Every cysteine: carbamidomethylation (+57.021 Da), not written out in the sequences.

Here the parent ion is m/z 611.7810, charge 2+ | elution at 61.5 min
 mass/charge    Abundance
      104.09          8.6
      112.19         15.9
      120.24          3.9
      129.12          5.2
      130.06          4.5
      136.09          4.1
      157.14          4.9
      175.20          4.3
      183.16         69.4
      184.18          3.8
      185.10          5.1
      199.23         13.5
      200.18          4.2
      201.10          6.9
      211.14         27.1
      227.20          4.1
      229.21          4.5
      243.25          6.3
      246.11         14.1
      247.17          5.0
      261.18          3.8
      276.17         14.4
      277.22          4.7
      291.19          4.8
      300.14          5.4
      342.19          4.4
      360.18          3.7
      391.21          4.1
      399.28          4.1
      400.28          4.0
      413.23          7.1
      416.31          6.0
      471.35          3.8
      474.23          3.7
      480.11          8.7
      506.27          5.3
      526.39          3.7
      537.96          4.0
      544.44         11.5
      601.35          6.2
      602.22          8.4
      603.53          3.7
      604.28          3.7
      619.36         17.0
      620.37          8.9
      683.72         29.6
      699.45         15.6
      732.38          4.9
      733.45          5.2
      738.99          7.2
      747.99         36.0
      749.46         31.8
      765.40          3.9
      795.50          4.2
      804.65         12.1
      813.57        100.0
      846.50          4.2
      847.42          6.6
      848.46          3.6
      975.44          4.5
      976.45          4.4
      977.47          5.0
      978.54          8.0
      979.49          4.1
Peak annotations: 619.36 [y(5)] | 699.45 [b(6)-H2O] | 276.17 [y(2)] | 246.11 [b(2)] | 620.37 [y(5) iso1] | 602.22 [y(5)-NH3] | 601.35 [y(5)-H2O] | 506.27 [y(4)] | 977.47 [y(8)] | 732.38 [y(6)] | 157.14 [y(1)-H2O] | 229.21 [b(2)-NH3] | 175.20 [y(1)] | 846.50 [y(7)] | 391.21 [y(3)] | 474.23 [b(4)-NH3] | 604.28 [b(5)] | 360.18 [b(3)-NH3]
Interpretation: MNMNILDDTR, very strong
PTMs: none
Formula: C48H83N15O18S2
Mass error: -0.6 ppm
Backbone bonds with an ion: 8 of 9
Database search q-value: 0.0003
Protein's organism: Salmonella phage
Observed mass: 1221.547 Da
Order taken from the database: M1-N2

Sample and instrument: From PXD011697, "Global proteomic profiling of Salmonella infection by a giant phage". This sample is of Salmonella phage SPN3US origin. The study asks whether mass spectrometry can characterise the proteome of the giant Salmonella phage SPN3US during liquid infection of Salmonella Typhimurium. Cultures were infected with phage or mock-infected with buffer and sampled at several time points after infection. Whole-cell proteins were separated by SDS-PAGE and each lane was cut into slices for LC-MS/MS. Sample details: material: cells; medium: M9CA medium with glucose. Enzyme used for proteolysis: trypsin. Acquisition was done on Orbitrap Fusion Lumos. Fragment masses are of low resolution, good to about 0.5 m/z.